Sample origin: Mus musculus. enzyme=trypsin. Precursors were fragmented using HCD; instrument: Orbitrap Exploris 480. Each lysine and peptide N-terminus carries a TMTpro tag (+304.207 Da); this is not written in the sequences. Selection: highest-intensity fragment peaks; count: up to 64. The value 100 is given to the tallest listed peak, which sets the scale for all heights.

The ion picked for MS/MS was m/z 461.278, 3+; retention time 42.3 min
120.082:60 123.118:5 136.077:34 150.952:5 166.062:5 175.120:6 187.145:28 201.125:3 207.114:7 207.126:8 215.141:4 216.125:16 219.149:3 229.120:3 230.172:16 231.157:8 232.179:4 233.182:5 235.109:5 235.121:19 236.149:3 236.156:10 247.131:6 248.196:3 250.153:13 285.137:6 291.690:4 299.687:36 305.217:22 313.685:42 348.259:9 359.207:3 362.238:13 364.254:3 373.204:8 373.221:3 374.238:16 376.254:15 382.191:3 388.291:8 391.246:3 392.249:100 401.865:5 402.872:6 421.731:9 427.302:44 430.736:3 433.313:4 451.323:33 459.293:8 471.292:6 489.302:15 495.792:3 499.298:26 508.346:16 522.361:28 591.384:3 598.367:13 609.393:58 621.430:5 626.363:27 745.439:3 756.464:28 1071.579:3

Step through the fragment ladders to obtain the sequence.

Neutral precursor mass: 1380.812 Da, from m/z 461.278 at charge 3+.

y series, C-terminal residue first, counted from water plus a proton (19.018):
y1 451.323: +432.305 = K(+304.21)
y2 522.361: +71.038 = A
y3 609.393: +87.032 = S
y4 756.464: +147.071 = F
MH+ exceeds the last y ion by 625.36, corresponding to residues not identified by this step

b series read N-terminus first; origin at a proton (1.007):
b1 392.249: +391.242 = S with the terminal +304.21
b2 489.302: +97.053 = P
b3 626.363: +137.061 = H

SPHFSAK is the matched peptide, and its calculated mass is 1380.801 Da.

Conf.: confident, 99%
Annotated peaks: b1 = 392.249; imm. F = 120.082; y3 = 609.393; b3++ = 313.685; y1 = 451.323; y4 = 756.464; y2 = 522.361; b3 = 626.363; whole tag = 305.217; internal PH = 235.121; b2 = 489.302; a3 = 598.367; b5-H2O++ = 421.731; internal PH-CO = 207.126; internal FS-CO = 207.114; b2-H2O = 471.292; internal HF = 285.137; internal FS = 235.109; y1-H2O = 433.313; a1 = 364.254; b5++ = 430.736; y6++ = 495.792; internal PHF = 382.191; y3-H2O = 591.384